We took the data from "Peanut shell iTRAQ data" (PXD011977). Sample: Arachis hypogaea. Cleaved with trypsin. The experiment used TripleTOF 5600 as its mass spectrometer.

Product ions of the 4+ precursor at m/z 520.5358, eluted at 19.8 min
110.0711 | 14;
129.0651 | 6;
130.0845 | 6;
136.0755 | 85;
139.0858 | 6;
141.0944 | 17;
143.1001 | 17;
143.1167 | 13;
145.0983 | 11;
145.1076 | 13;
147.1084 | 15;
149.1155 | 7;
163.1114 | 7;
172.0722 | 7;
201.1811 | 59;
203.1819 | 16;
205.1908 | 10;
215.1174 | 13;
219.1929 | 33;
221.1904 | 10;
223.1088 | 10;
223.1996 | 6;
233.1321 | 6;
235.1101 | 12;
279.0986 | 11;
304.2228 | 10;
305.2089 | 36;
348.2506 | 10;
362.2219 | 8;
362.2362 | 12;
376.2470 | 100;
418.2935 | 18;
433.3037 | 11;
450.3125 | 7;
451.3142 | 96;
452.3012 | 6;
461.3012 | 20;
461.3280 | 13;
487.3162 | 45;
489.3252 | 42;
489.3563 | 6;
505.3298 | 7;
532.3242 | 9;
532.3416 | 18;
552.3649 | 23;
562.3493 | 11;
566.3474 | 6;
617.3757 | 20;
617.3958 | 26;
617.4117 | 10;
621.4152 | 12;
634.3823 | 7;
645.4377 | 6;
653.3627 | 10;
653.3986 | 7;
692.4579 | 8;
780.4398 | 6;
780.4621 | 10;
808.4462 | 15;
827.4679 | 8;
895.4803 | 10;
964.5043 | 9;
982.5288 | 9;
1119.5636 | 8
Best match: (+304.21)-ALQYDSYGGGAAGLK(+304.21), 99%
Mass error: -5.6 ppm
Cleavages seen: 9 of 14
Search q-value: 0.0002
Marked peaks:
110.0711 | 14 (unassigned);
129.0651 | 6 (unassigned);
130.0845 | 6 (unassigned);
136.0755 | 85 (immonium Y);
139.0858 | 6 (unassigned);
141.0944 | 17 (unassigned);
143.1001 | 17 (unassigned);
143.1167 | 13 (unassigned);
145.0983 | 11 (unassigned);
145.1076 | 13 (unassigned);
147.1084 | 15 (unassigned);
149.1155 | 7 (unassigned);
163.1114 | 7 (unassigned);
172.0722 | 7 (internal GGG);
201.1811 | 59 (unassigned);
203.1819 | 16 (unassigned);
205.1908 | 10 (unassigned);
215.1174 | 13 (unassigned);
219.1929 | 33 (unassigned);
221.1904 | 10 (unassigned);
223.1088 | 10 (unassigned);
223.1996 | 6 (unassigned);
233.1321 | 6 (unassigned);
235.1101 | 12 (unassigned);
279.0986 | 11 (unassigned);
304.2228 | 10 (unassigned);
305.2089 | 36 (intact tag);
348.2506 | 10 (a1);
362.2219 | 8 (unassigned);
362.2362 | 12 (unassigned);
376.2470 | 100 (b1);
418.2935 | 18 (unassigned);
433.3037 | 11 (y1-H2O);
450.3125 | 7 (unassigned);
451.3142 | 96 (y1);
452.3012 | 6 (unassigned);
461.3012 | 20 (unassigned);
461.3280 | 13 (unassigned);
487.3162 | 45 (unassigned);
489.3252 | 42 (b2);
489.3563 | 6 (unassigned);
505.3298 | 7 (unassigned);
532.3242 | 9 (unassigned);
532.3416 | 18 (unassigned);
552.3649 | 23 (unassigned);
562.3493 | 11 (unassigned);
566.3474 | 6 (unassigned);
617.3757 | 20 (unassigned);
617.3958 | 26 (b3);
617.4117 | 10 (unassigned);
621.4152 | 12 (y3);
634.3823 | 7 (unassigned);
645.4377 | 6 (unassigned);
653.3627 | 10 (unassigned);
653.3986 | 7 (unassigned);
692.4579 | 8 (y4);
780.4398 | 6 (unassigned);
780.4621 | 10 (b4);
808.4462 | 15 (unassigned);
827.4679 | 8 (unassigned);
895.4803 | 10 (b5);
964.5043 | 9 (b6-H2O);
982.5288 | 9 (b6);
1119.5636 | 8 (unassigned)